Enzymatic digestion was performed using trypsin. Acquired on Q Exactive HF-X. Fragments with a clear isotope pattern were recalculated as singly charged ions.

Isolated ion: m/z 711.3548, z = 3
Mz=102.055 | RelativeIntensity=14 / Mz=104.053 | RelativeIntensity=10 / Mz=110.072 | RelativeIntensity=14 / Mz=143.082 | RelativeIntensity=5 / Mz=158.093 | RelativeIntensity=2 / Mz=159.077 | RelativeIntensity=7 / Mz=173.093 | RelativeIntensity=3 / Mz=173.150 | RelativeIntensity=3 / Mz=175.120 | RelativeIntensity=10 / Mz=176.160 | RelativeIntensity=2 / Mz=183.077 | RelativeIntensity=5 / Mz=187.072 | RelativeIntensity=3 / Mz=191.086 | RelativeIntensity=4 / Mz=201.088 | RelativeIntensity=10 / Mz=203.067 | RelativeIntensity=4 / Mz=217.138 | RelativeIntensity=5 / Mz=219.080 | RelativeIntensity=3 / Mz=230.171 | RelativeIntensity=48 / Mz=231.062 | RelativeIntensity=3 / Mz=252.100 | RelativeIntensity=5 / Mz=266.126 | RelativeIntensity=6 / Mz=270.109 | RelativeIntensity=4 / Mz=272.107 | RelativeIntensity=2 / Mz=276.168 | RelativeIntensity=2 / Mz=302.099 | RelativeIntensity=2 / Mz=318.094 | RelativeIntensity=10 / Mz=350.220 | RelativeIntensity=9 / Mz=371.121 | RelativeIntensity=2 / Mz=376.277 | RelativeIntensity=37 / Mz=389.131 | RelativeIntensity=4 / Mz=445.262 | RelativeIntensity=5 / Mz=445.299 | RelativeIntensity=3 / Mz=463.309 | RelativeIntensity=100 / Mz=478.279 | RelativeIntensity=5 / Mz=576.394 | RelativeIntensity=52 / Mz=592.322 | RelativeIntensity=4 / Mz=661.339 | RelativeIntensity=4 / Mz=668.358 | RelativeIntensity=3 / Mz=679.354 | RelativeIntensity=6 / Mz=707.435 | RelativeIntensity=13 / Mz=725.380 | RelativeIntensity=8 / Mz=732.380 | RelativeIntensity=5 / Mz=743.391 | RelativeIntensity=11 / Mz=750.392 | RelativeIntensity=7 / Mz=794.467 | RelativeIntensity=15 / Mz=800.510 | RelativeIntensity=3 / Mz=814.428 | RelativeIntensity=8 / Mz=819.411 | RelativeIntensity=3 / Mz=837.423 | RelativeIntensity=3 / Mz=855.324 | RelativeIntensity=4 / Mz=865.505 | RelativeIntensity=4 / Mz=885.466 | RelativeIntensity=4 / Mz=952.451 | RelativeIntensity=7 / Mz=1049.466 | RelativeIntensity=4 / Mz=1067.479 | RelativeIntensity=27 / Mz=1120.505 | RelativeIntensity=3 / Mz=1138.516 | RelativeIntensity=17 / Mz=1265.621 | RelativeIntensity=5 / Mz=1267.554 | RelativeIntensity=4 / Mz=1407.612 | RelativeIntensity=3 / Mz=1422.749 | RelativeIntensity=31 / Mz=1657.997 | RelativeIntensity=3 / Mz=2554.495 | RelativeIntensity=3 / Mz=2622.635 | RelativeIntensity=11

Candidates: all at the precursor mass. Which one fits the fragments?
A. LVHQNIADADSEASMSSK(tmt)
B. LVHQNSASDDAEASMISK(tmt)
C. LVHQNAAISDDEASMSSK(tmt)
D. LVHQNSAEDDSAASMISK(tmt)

Option: B; peptide: LVHQNSASDDAEASMISK(tmt). The b and y ion matches total 5 for A, 16 for B, 5 for C and 12 for D.

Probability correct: 99%
Ions assigned: y2 (463.309), y3 (576.394), cleaved tag (230.171), y1 (376.277), b10 (1067.479), b11 (1138.516), y5 (794.467), imm. H (110.072), imm. E (102.055), y4 (707.435), imm. M (104.053), internal AE (201.088), internal SDD (318.094), b3 (350.220), b7 (750.392), b9 (952.451), internal SA (159.077), internal HQ (266.126), b6 (679.354), internal AE-H2O (183.077), b4 (478.279), b7-H2O (732.380), b5 (592.322), y6 (865.505), internal SM-CO (191.086), b6-H2O (661.339), b10-H2O (1049.466), internal SD (203.067), b12 (1267.554), internal ASDD (389.131), internal DA (187.072), b8 (837.423), internal DD (231.062), b11-H2O (1120.505), internal SM (219.080), internal AE-CO (173.093), b8-H2O (819.411), b14-H2O (1407.612), y2-H2O (445.299), internal DDA (302.099)